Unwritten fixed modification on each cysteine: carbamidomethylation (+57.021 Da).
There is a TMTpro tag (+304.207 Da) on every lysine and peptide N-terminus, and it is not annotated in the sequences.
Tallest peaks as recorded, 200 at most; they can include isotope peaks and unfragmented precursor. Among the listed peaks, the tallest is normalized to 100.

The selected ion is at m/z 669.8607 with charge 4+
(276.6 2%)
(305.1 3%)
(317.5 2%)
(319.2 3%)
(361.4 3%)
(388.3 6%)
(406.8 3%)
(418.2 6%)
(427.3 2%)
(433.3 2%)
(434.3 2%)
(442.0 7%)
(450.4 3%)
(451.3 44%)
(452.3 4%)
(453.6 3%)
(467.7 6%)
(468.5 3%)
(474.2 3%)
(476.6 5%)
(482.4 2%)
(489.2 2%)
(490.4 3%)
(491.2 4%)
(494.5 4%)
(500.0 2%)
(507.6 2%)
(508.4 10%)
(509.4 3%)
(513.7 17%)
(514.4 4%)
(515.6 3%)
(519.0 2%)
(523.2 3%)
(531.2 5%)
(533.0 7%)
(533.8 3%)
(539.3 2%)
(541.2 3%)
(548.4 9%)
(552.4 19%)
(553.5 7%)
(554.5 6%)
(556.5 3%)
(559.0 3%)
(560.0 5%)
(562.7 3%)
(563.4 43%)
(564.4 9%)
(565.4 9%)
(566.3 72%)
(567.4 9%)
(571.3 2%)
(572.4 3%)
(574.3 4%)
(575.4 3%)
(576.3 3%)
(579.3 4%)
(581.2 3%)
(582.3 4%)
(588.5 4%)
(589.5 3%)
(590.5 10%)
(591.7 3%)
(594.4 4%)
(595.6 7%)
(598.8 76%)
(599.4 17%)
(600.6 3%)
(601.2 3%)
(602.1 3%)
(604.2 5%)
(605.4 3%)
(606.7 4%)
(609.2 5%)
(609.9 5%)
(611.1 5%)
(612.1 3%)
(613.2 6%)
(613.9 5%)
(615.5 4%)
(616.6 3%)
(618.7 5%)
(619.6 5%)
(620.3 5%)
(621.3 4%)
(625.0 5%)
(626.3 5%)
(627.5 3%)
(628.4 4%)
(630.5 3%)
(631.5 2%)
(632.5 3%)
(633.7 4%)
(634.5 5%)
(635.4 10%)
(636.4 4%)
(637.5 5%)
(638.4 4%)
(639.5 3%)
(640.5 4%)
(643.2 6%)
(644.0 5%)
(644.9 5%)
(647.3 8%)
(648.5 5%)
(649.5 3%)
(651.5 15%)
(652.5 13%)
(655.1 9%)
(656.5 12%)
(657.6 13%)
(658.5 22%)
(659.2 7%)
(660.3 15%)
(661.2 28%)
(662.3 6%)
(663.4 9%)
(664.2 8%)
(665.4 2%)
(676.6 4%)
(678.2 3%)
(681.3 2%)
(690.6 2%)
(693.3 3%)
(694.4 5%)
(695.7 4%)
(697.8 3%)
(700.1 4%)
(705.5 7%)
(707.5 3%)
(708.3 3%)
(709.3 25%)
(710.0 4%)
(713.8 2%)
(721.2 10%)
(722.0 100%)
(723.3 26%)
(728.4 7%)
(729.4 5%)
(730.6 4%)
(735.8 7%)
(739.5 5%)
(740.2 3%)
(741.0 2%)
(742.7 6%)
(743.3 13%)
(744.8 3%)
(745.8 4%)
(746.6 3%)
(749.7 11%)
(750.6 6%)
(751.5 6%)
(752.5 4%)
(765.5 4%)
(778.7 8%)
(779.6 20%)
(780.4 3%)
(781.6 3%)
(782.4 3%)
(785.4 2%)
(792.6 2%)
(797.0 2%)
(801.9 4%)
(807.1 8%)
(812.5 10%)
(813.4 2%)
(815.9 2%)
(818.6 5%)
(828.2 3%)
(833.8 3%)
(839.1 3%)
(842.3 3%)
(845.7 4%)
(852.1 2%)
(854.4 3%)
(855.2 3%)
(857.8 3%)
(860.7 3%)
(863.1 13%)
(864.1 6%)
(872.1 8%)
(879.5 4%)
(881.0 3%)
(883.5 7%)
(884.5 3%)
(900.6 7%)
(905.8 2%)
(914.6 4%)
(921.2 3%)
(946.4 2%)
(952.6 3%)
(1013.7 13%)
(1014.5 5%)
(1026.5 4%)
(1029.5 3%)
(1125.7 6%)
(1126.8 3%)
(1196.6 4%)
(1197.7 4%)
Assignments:
451.3 → y1 +K
552.4 → y2 +T
651.5 → y3 +V
779.6 → y4 +Q
749.7 → y10(2+)
863.1 → y12(2+) +LN
952.6 → b6
590.5 → b8(2+) +LN
1013.7 → b15(2+)
452.3 → y1 M+1
553.5 → y2 M+1
780.4 → y4 M+1
ID: SDMNTVLNYIFSHAQVTK [very likely, 90%]
Mods: only the fixed ones
Molecular formula: C107[13C]14H192N26[15N]4O35S
Explained intensity: 12%
Cleavages seen: 6 of 17
Species: Homo sapiens
Measured neutral mass: 2675.414 Da
Stretches of unproven order: S1-V6, L7-N8, Y9-A14

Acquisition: Sampled organism(s): Homo sapiens. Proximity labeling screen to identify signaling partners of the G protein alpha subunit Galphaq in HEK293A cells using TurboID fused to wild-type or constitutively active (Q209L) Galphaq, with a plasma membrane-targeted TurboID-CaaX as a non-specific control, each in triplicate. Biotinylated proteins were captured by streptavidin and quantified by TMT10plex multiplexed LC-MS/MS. The sample: strain: HEK293A; material: cells; extract: streptavidin pulldown of biotinylated proteins; multiplexed conditions: Galphaq(Q209L)-TurboID, Galphaq(wild type)-TurboID, TurboID-CaaX control. The protease used was trypsin. The spectra come from Orbitrap Fusion, and fragmentation was by CID. Fragment m/z values are accurate only to about 0.5.